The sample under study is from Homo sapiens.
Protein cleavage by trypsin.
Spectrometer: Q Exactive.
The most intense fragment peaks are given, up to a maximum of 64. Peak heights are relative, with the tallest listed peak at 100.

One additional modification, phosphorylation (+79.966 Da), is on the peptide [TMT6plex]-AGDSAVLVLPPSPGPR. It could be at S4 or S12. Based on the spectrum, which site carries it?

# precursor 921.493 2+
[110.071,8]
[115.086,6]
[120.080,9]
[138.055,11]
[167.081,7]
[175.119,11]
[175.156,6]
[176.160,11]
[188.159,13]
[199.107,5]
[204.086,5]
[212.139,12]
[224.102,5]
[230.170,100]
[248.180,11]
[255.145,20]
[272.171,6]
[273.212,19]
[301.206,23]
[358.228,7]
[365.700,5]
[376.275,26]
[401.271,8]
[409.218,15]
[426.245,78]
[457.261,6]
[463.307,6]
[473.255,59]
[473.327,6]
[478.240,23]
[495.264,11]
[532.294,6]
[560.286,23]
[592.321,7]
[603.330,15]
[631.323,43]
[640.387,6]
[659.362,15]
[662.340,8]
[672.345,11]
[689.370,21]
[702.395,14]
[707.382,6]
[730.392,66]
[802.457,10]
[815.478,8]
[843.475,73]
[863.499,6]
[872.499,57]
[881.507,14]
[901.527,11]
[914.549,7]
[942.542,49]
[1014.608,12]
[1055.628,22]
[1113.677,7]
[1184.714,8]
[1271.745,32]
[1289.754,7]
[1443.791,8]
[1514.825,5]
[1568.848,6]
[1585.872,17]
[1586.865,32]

ion(s): b6+ at 730.392, b7+ at 843.475 and b8+ at 942.542 | fits: S12 | does not fit: S4. With the modification at S12, the peptide reads [TMT6plex]-AGDSAVLVLPPS[Phospho]PGPR.

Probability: 99%
Peak annotations: tag ion = 230.170, y4+ = 426.245, b7+ = 843.475, b6+ = 730.392, b3+ = 473.255, precursor-H3PO4++ = 872.499, b8+ = 942.542, b5+ = 631.323, y13-H3PO4+ = 1271.745, b1+ = 301.206, b4+ = 560.286, b9+ = 1055.628, y7-H3PO4+ = 689.370, y2-NH3+ = 255.145, a1+ = 273.212, y4-NH3+ = 409.218, a5+ = 603.330, a6+ = 702.395, y10-H3PO4+ = 1014.608, y9-H3PO4+ = 901.527, y1+ = 175.119, y5-H3PO4+ = 495.264, y8-H3PO4+ = 802.457, a7+ = 815.478, y12-H3PO4+ = 1184.714, y15-H3PO4+ = 1443.791, a8+ = 914.549, y6-H3PO4+ = 592.321, b2+ = 358.228, y11-H3PO4+ = 1113.677, y2+ = 272.171, a4+ = 532.294